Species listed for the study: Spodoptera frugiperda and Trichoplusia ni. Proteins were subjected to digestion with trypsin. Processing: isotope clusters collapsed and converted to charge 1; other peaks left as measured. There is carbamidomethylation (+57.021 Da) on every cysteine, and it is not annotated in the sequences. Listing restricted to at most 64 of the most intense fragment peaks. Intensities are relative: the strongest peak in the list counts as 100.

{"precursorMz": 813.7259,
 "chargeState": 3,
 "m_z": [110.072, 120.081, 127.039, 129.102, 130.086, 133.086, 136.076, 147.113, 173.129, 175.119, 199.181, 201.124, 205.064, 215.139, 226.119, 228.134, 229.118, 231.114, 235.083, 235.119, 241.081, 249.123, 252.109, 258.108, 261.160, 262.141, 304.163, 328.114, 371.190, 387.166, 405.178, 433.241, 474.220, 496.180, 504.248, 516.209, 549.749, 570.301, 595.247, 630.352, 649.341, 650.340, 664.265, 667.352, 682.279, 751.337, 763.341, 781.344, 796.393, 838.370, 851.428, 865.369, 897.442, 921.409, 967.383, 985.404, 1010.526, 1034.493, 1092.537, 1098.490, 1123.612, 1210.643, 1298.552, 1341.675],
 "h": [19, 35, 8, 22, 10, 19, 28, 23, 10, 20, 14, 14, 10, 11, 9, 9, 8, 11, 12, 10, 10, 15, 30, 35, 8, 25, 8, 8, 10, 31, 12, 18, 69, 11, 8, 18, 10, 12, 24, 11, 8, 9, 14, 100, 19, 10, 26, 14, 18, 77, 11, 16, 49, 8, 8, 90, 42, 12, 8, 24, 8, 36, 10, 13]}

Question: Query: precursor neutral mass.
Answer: The calculation (m/z − 1.00728) × 3 returns 2438.156 Da.

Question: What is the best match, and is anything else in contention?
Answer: NHEDVSVGM(+15.99)LMSILTEPHNATK
Match probability: 0.98
Other candidates: none in contention

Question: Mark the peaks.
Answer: y6 667.352, b9 985.404, b8 838.370, y8 897.442, y9 1010.526, y11 1210.643, b2 252.109, b7-H2O 763.341, b5 595.247, b10 1098.490, y1 147.113, y1-H2O 129.102, b6 682.279, imm. H 110.072, y7 796.393, y4 433.241, b7 781.344, b6-H2O 664.265, internal-SI 201.124, y12 1341.675, y5 570.301, b10-CH4SO 1034.493, b2-NH3 235.083, internal-LT 215.139, b4 496.180, internal-GM(+15.99) 205.064, internal-SI-CO 173.129, b12-H2O 1298.552, y1-NH3 130.086, b10^2 549.749, internal-PH 235.119, y6-H2O 649.341, y10 1123.612, b9-CH4SO 921.409

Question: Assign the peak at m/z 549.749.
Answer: m/z 549.749 is labelled b10^2, which refers to the first 10 residues (NHEDVSVGML), charge 2+.

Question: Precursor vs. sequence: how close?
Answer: The expected m/z is 813.7263, making the error -0.5 ppm.